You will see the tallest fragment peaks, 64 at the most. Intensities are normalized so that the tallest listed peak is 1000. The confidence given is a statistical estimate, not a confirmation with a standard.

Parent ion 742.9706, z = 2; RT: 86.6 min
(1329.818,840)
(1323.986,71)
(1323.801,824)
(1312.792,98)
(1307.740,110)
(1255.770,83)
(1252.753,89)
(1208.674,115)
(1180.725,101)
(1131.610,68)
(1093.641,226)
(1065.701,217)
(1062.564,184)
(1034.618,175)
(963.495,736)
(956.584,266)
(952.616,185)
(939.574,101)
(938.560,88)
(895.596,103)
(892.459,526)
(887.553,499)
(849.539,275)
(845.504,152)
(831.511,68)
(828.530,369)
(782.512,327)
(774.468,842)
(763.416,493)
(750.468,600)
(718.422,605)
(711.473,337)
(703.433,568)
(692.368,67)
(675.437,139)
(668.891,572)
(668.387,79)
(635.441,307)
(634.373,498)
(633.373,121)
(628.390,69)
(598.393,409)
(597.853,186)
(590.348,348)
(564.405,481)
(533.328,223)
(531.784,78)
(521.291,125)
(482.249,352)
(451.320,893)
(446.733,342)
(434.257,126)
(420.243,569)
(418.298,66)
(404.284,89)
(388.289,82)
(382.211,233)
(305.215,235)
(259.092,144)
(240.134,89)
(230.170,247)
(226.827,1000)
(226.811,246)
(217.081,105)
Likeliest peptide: (+304.21)-DLGLALFK(+304.21)
Probability: 50%
Not ruled out: (+304.21)-DLGLAIFK(+304.21) - 50%
These differ only by I and L, which have the same mass.
Observed mass: 1483.927 Da
Interpreted peaks (best match):
451.320,y1 +K(+304.21)
598.393,y2 +F
711.473,y3 +L
782.512,y4 +A
895.596,y5 +L
952.616,y6 +G
1065.701,y7 +L
420.243,b1 +(+304.21)-D
533.328,b2 +L
590.348,b3 +G
703.433,b4 +L
774.468,b5 +A
887.553,b6 +L
1034.618,b7 +F
675.437,a4
305.215,intact tag

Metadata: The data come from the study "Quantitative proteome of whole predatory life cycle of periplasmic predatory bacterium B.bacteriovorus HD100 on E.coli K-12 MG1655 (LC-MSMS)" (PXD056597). The analysed material came from Bdellovibrio bacteriovorus HD100. Sample details: strain: HD100 and K-12 MG1655; material: cell pellet; genotype: wild type; medium: Ca/HEPES buffer. Peptides were generated by digestion with trypsin. Mass spectrometer used: Orbitrap Fusion Lumos.